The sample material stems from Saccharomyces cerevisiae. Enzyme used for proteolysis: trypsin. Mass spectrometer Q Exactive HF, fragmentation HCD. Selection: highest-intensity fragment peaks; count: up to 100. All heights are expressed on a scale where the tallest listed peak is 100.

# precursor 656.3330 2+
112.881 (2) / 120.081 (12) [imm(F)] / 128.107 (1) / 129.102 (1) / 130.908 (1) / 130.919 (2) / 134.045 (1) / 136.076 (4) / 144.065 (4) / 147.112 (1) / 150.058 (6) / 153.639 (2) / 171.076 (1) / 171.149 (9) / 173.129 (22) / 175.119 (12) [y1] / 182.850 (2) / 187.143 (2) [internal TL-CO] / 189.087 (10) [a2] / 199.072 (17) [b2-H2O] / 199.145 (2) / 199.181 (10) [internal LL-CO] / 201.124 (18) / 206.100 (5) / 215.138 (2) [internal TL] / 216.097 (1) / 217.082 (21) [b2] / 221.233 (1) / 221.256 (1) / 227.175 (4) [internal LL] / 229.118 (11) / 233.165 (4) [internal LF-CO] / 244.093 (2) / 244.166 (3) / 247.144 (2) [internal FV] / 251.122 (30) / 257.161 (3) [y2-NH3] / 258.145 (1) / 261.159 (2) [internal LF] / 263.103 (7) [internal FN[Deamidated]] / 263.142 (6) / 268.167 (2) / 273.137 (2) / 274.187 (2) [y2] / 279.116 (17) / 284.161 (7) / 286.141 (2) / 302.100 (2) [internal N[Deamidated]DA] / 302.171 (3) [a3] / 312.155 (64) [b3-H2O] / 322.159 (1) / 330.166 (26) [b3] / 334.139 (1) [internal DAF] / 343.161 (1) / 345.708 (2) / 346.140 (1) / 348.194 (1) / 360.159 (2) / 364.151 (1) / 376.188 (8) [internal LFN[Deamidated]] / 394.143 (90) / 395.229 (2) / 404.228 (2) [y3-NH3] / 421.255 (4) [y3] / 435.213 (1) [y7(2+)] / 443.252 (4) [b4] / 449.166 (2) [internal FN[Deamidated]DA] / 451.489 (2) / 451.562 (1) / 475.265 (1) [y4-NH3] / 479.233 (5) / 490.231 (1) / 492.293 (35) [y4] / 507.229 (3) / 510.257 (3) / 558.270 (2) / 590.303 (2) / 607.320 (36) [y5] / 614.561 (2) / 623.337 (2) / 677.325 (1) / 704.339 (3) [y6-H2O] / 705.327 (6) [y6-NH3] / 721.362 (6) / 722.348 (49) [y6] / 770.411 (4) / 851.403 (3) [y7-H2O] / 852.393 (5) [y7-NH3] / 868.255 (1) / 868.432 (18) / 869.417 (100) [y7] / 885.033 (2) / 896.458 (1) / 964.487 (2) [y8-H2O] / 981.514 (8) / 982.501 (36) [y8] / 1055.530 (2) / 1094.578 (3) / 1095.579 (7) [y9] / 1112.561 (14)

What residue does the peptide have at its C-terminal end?
Arginine (R).

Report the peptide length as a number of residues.
Peptide length = 11 residues.

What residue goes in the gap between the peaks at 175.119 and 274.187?
The gap equals 99.068 and corresponds to valine (V), which has a residue mass of 99.068.

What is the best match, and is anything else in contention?
1. DTLLFN[Deamidated]DAFVR (99%)